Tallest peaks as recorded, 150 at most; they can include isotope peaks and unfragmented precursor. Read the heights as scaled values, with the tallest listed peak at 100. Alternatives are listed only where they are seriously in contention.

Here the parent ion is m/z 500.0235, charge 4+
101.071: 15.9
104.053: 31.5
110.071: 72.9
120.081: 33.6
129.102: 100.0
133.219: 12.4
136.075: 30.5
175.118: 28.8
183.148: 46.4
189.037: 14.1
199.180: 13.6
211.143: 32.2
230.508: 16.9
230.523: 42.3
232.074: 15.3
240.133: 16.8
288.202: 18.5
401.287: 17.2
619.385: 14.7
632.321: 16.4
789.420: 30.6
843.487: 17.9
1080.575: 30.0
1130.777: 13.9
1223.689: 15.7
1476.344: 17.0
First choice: HKQQGQPLYKDSWLLR
Confidence: 90%
Formula: C91H141N27O24; Precursor error: +0.3 ppm; Protein match: Actin-related protein 8 (ACTR8, Q9H981); Location: 79-94; Taxon: Homo sapiens; Order not fixed by the main ion series: H1-K10, D11-W13
Marked peaks:
imm. Q 101.071
imm. H 110.071
imm. Y 136.075
y(1)+ 175.118
y(2)+ 288.202
y(3)+ 401.287
y(6)+ 789.420

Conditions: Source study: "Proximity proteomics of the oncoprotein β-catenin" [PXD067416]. The sample originates from Homo sapiens. Recorded for this sample: strain: HEK293T; material: cells, streptavidin pull-down of biotinylated proteins; treatment: biotin; dose: 500 µM biotin; time: 3 h biotin labelling; medium: DMEM with 10% fetal bovine serum. Proteins were digested with trypsin. Precursors were fragmented using HCD; instrument: LTQ Orbitrap Velos.